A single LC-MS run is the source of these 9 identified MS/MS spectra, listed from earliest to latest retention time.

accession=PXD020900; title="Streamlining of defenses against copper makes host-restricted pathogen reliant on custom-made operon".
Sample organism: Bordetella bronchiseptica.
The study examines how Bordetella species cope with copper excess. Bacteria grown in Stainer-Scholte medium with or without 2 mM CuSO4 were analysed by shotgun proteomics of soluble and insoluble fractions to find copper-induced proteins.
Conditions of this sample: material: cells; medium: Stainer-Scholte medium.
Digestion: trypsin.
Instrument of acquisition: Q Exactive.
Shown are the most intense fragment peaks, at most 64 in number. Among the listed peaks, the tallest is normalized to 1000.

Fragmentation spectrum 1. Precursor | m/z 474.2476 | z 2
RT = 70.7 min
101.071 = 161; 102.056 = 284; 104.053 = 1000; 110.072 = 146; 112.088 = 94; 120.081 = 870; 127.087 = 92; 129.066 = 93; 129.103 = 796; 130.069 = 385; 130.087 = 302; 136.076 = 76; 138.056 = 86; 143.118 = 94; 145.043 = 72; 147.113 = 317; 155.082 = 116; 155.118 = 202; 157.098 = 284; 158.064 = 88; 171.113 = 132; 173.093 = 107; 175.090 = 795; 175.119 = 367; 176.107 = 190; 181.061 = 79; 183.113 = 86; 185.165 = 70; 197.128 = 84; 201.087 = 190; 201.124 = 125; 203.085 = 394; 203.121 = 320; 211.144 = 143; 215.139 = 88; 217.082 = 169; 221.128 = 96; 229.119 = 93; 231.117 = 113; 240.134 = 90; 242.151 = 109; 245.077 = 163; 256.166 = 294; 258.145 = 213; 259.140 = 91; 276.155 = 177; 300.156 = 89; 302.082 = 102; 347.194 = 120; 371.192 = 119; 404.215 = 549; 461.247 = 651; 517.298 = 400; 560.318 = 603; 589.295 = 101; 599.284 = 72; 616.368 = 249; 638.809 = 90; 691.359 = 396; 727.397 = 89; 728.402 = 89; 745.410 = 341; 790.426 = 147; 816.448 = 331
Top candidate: MAEVLGAEK (prob. 99%)
Molecular formula: C40H70N10O14S; Mass error: +1.3 ppm; Matched intensity: 45%; Backbone bonds with an ion: 8 of 8; Protein match: Acetylglutamate kinase (argB, Q7WEW1); Taxon: Bordetella bronchiseptica; Order taken from the database: none
Fragment ions: 102.056 (Imm-E), 104.053 (Imm-M), 129.103 (y1-H2O), 130.087 (y1-NH3), 147.113 (y1), 175.090 (a2), 203.085 (b2), 242.151 (int LGA), 258.145 (y2-H2O), 276.155 (y2), 300.156 (int AEV), 347.194 (y3), 371.192 (int LGAE), 404.215 (y4), 517.298 (y5), 616.368 (y6), 727.397 (y7-H2O), 745.410 (y7), 816.448 (y8)
Likely also present: GVVMVGGATR/2 at m/z 473.76, with 157.098 (b2), 175.119 (y1), 256.166 (b3), 461.247 (y5), 560.318 (y6), 691.359 (y7), 790.426 (y8)

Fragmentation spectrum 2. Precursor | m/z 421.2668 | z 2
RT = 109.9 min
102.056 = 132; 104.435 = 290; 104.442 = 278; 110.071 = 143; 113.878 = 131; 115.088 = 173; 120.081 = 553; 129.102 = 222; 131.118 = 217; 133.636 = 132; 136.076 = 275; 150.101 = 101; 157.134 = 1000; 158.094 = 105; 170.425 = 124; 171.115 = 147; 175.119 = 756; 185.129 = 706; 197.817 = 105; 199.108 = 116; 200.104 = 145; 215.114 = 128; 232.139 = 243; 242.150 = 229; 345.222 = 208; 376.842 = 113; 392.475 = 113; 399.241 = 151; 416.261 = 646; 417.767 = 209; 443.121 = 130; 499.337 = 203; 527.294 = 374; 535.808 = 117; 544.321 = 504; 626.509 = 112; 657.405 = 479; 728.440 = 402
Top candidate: LALQALGR (prob. 99%)
Molecular formula: C37H68N12O10; Mass error: +1.1 ppm; Matched intensity: 58%; Backbone bonds with an ion: 7 of 7; Protein match: DNA polymerase III subunit delta (holA, A0ABR4R9C9); Taxon: Bordetella bronchiseptica; Order taken from the database: none
Fragment ions: 157.134 (a2), 158.094 (y1-NH3), 175.119 (y1), 185.129 (b2), 200.104 (int QA), 215.114 (y2-NH3), 232.139 (y2), 242.150 (int LQ), 345.222 (y3), 416.261 (y4), 527.294 (y5-NH3), 544.321 (y5), 657.405 (y6), 728.440 (y7)

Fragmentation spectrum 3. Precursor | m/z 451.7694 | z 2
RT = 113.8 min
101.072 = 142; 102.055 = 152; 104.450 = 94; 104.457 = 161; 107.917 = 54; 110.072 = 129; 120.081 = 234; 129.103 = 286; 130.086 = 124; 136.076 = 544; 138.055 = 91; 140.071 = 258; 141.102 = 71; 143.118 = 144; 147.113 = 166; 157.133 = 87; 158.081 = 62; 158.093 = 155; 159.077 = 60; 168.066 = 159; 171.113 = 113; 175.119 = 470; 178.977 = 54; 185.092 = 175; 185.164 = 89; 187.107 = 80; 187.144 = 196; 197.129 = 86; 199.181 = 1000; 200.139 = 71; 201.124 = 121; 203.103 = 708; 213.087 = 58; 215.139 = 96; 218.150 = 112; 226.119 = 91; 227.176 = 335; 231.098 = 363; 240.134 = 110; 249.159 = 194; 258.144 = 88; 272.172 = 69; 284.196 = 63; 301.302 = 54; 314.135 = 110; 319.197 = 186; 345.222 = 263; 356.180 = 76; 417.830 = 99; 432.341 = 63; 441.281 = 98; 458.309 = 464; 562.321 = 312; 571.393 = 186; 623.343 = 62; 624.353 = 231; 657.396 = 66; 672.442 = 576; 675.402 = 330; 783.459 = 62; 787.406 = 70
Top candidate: TETILGIR (prob. 99%)
Molecular formula: C39H71N11O13; Mass error: +1.1 ppm; Matched intensity: 33%; Backbone bonds with an ion: 5 of 7; Protein match: Branched-chain amino acid ABC transporter, permease protein (L490_1824, A0ABR4RDS9); Taxon: Bordetella bronchiseptica; Order taken from the database: T1-E2, G6-I7
Fragment ions: 102.055 (Imm-E), 158.093 (y1-NH3), 175.119 (y1), 203.103 (a2), 213.087 (b2-H2O), 231.098 (b2), 284.196 (int ILG), 314.135 (b3-H2O), 345.222 (y3), 441.281 (y4-NH3), 458.309 (y4), 571.393 (y5), 672.442 (y6)

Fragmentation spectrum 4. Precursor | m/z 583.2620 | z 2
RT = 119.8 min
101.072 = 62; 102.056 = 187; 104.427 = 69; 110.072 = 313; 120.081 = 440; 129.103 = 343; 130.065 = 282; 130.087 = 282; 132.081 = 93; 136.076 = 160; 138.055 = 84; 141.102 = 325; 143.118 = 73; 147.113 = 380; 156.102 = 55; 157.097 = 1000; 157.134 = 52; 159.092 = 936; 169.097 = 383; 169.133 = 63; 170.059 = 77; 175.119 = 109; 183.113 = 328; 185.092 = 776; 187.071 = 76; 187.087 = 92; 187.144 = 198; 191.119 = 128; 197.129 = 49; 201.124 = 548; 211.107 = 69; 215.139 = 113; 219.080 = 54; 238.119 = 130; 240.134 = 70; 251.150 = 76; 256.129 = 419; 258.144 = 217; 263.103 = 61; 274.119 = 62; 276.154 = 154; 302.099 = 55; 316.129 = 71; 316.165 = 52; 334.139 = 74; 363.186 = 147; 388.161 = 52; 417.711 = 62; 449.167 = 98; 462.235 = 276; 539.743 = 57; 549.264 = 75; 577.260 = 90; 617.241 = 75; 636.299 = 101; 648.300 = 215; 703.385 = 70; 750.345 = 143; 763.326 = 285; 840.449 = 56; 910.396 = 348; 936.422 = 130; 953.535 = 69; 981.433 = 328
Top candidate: SPAFDADWEK (prob. 99%)
Molecular formula: C53H72N12O18; Mass error: +0.6 ppm; Matched intensity: 65%; Backbone bonds with an ion: 9 of 9; Protein match: Peptidase dimerization domain protein (L490_2099, A0ABR4REK4); Taxon: Bordetella bronchiseptica; Order taken from the database: none
Fragment ions: 102.056 (Imm-E), 120.081 (Imm-F), 129.103 (y1-H2O), 130.087 (y1-NH3), 141.102 (int PA-CO), 147.113 (y1), 157.097 (a2), 159.092 (Imm-W), 169.097 (int PA), 185.092 (b2), 187.071 (int DA), 238.119 (b3-H2O), 256.129 (b3), 258.144 (y2-H2O), 263.103 (int FD), 276.154 (y2), 302.099 (int DAD), 316.129 (int WE), 316.165 (int PAF), 334.139 (int AFD), 449.167 (int FDAD), 462.235 (y3), 539.743 (y9++), 577.260 (y4), 648.300 (y5), 763.326 (y6), 910.396 (y7), 981.433 (y8)

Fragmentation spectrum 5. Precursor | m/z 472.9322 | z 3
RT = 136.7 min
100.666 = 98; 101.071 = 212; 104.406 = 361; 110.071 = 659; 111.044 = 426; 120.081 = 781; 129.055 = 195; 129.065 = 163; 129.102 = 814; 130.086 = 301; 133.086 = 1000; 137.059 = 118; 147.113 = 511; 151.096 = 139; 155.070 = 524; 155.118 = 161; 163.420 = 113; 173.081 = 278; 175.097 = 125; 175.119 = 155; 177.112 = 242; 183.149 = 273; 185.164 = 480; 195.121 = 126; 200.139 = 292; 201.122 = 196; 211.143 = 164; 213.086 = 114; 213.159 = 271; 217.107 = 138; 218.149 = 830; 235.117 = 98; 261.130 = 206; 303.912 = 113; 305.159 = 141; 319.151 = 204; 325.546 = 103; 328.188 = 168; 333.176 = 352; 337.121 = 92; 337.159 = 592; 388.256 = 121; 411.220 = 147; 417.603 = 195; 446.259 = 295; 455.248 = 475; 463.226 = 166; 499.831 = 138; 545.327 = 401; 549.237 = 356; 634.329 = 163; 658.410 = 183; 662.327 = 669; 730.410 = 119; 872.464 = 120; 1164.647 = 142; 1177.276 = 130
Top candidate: AQHPDLPIVLDAK (prob. 99%)
Molecular formula: C64H105N17O19; Mass error: -1.8 ppm; Matched intensity: 46%; Backbone bonds with an ion: 9 of 12; Protein match: Orotidine 5'-phosphate decarboxylase (pyrF, Q7WNS8); Taxon: Bordetella bronchiseptica; Order taken from the database: A1-H3, P4-D5
Fragment ions: 101.071 (Imm-Q), 110.071 (Imm-H), 129.102 (y1-H2O), 130.086 (y1-NH3), 147.113 (y1), 200.139 (y2-H2O), 201.122 (y2-NH3), 218.149 (y2), 319.151 (b3-H2O), 328.188 (int VLD), 333.176 (y3), 337.159 (b3), 446.259 (y4), 463.226 (int HPDL), 545.327 (y5), 549.237 (b5), 634.329 (a6), 658.410 (y6), 662.327 (b6), 872.464 (b8)

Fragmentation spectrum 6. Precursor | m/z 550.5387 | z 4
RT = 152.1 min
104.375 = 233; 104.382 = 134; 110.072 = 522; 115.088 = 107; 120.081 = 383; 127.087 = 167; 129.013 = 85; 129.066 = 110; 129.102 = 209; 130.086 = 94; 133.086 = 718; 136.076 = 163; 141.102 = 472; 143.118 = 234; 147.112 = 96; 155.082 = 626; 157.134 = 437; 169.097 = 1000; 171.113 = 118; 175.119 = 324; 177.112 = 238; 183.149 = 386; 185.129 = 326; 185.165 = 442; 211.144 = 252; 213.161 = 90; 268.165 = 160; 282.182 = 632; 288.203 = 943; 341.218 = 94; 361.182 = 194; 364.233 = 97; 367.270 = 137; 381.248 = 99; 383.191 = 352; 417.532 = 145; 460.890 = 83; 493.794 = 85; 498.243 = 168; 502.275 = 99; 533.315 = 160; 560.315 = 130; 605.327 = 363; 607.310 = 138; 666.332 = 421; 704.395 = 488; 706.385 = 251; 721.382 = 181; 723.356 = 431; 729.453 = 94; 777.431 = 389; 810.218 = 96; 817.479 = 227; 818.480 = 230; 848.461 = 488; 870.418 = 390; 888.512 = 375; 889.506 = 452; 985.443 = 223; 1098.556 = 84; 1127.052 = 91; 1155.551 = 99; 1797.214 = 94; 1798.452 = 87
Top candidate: LLHEGGVAAVPGLDFGPAHGER (prob. 99%)
Molecular formula: C98H151N29O29; Mass error: +1.1 ppm; Matched intensity: 30%; Backbone bonds with an ion: 13 of 21; Protein match: Aminotransferase (L490_1143, A0ABR4R914); Taxon: Bordetella bronchiseptica; Order taken from the database: L1-H3, E4-G6, V10-P11, G12-L13, P17-A18, G20-E21
Fragment ions: 110.072 (Imm-H), 120.081 (Imm-F), 175.119 (y1), 268.165 (int AVP), 341.218 (int VAAV), 361.182 (y3), 364.233 (b3), 383.191 (int PGLD), 498.243 (y4), 607.310 (b6), 666.332 (y6), 706.385 (b7), 723.356 (y7), 777.431 (b8), 848.461 (b9), 870.418 (y8), 985.443 (y9), 1155.551 (y11)

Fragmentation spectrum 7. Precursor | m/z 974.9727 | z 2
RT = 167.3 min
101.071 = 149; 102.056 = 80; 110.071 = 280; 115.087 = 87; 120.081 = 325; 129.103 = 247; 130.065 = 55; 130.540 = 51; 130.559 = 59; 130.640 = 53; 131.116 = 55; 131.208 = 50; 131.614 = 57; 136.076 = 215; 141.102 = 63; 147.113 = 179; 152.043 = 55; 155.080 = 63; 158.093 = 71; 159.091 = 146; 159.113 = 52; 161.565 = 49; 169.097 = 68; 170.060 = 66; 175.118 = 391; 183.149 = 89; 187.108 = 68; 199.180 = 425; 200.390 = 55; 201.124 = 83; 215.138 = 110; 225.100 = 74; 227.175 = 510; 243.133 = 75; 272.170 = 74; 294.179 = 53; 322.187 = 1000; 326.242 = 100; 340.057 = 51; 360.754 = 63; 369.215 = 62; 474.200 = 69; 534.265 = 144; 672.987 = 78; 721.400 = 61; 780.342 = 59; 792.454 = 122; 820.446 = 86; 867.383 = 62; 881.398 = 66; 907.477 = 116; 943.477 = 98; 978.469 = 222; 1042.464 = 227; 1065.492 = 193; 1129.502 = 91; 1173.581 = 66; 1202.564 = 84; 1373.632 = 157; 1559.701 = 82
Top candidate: LIVWGNHSPTM[+15.9949]YPDFR (prob. 90%)
Molecular formula: C90H129N23O24S; Mass error: +0.4 ppm; Matched intensity: 62%; Backbone bonds with an ion: 7 of 15; Protein match: Malate dehydrogenase (mdh, Q7WD94); Taxon: Bordetella bronchiseptica; Order taken from the database: W4-H7, P9-Y12, P13-D14
Fragment ions: 110.071 (Imm-H), 120.081 (Imm-F), 136.076 (Imm-Y), 158.093 (y1-NH3), 159.091 (Imm-W), 175.118 (y1), 199.180 (a2), 225.100 (int HS), 227.175 (b2), 322.187 (y2), 326.242 (b3), 534.265 (y4), 792.454 (a7), 820.446 (b7), 907.477 (b8), 978.469 (y8-CH4SO), 1042.464 (y8), 1065.492 (y9-CH4SO), 1129.502 (y9), 1202.564 (y10-CH4SO), 1559.701 (y13-CH4SO)

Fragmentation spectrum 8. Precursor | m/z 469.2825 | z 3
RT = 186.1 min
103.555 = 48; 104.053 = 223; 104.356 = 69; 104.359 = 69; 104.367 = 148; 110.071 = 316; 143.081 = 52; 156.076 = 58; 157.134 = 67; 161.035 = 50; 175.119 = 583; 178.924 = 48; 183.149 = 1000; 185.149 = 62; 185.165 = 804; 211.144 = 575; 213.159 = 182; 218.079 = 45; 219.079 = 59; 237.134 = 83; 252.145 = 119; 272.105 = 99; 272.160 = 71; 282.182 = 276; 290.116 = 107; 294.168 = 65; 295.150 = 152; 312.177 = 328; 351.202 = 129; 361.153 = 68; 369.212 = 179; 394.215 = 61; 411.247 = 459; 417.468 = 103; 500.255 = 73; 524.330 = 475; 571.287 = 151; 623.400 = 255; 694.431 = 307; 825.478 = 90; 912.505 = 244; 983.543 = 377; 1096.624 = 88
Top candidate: VLPLASMAVLVHR (prob. 99%)
Molecular formula: C64H112N18O15S; Mass error: -1.3 ppm; Matched intensity: 88%; Backbone bonds with an ion: 11 of 12; Protein match: Universal stress family protein (L490_0741, A0ABR4RGP6); Taxon: Bordetella bronchiseptica; Order taken from the database: V1-L2
Fragment ions: 104.053 (Imm-M), 110.071 (Imm-H), 175.119 (y1), 183.149 (int LP-CO), 185.165 (a2), 211.144 (int LP), 213.159 (b2), 219.079 (int SM), 237.134 (int VH), 272.105 (int ASM-H2O), 272.160 (int LAS), 282.182 (int PLA), 290.116 (int ASM), 294.168 (y2-H2O), 295.150 (y2-NH3), 312.177 (y2), 361.153 (int ASMA), 369.212 (int PLAS), 394.215 (y3-NH3), 411.247 (y3), 500.255 (int PLASM), 524.330 (y4), 571.287 (int PLASMA), 623.400 (y5), 694.431 (y6), 825.478 (y7), 912.505 (y8), 983.543 (y9), 1096.624 (y10)

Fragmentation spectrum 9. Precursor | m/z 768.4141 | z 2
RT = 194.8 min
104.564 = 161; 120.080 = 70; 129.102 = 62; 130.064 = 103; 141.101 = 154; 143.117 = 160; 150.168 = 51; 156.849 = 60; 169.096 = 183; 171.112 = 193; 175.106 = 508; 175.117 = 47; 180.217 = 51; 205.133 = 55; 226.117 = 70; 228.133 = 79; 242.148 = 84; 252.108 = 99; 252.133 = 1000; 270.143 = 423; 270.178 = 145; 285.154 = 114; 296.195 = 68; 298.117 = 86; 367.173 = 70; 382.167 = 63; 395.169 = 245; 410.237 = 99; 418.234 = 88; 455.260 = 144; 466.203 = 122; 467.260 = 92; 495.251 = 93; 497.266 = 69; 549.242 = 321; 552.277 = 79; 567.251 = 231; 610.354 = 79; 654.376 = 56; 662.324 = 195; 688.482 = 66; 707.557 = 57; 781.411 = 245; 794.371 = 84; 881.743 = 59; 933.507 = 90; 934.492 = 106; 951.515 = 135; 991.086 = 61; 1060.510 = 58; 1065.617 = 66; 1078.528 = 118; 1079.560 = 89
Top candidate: [-17.0265]-QWPATLGGLNGLGLVG (prob. 90%)
Molecular formula: C71H110N18O20; Mass error: -0.5 ppm; Matched intensity: 53%; Backbone bonds with an ion: 7 of 15; Protein match: N-acetyltransferase YedL (L490_0141, A0ABR4RLJ6); Taxon: Bordetella bronchiseptica; Order taken from the database: Q1-W2, L6-G8, L9-G11, L12-L14, V15-G16
Fragment ions: 175.106 (y2), 228.133 (int LGG), 252.133 (int PAT-H2O), 270.143 (int PAT), 270.178 (y3-H2O), 285.154 (int GLN), 298.117 (b2), 367.173 (a3), 395.169 (b3), 466.203 (b4), 497.266 (int PATLGG), 549.242 (b5-H2O), 567.251 (b5), 662.324 (b6-H2O), 794.371 (b8), 1060.510 (b11-H2O), 1078.528 (b11)